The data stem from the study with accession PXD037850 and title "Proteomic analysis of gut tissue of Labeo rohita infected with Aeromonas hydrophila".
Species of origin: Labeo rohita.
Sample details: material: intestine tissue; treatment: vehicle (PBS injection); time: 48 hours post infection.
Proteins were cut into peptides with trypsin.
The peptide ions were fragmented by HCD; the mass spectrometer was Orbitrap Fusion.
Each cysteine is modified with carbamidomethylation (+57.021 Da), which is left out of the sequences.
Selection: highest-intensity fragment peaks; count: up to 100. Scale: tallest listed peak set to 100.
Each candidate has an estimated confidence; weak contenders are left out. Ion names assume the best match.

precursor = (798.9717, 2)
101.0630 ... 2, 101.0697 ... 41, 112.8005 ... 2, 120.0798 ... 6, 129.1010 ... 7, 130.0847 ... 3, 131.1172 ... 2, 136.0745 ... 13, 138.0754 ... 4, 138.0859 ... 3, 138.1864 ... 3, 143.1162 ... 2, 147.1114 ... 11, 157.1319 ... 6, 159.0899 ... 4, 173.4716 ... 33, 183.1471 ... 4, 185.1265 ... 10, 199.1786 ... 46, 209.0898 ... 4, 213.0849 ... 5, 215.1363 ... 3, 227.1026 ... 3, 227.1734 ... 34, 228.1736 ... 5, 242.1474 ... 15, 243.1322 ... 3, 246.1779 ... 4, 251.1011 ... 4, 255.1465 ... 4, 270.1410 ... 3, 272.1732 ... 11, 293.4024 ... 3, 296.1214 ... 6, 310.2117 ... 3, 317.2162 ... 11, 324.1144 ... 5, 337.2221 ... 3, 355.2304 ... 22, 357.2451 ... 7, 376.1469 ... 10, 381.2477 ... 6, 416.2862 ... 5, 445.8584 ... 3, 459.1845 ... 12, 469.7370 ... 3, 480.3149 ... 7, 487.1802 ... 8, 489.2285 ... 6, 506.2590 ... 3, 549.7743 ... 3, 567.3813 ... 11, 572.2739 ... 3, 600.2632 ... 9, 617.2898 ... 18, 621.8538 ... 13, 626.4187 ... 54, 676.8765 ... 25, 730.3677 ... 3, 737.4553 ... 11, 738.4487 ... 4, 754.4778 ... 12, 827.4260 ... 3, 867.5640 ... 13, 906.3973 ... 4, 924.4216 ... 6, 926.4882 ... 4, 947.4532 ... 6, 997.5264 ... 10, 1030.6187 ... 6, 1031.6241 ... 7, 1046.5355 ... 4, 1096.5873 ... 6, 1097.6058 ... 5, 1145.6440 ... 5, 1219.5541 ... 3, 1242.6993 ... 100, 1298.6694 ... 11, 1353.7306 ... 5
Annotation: 147.11: y1 +K; 246.18: y2 +V; 317.22: y3 +A; 416.29: y4 +V; 626.42: y6 +PL; 754.48: y7 +Q; 867.56: y8 +L; 1030.62: y9 +Y; 1145.64: y10 +D; 1242.70: y11 +P; 621.85: y11²⁺; 227.17: b2 +LL; 355.23: b3 +Q; 730.37: b6 +PDY; 129.10: y1-H2O; 130.08: y1-NH3; 737.46: y7-NH3; 1353.73: y12-NH3; 676.88: y12-H2O²⁺; 337.22: b3-H2O; 199.18: a2; 213.08: internal-PD; 242.15: internal-LQ; 310.21: internal-PLV; 376.15: internal-PDY; 381.25: internal-PLVA; 480.31: internal-PLVAV; 489.23: internal-PDYL; 617.29: internal-PDYLQ; 101.07: imm Q; 136.07: imm Y; 1031.62: y9 M+1
Putative peptide: LLQPDYLQPLVAVK
Confidence: 0.99
Formula: C76H125N17O20 | Calculated mass: 1595.9287 Da | Precursor mass error: +0.1 ppm | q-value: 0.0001 | Observed mass: 1595.929 Da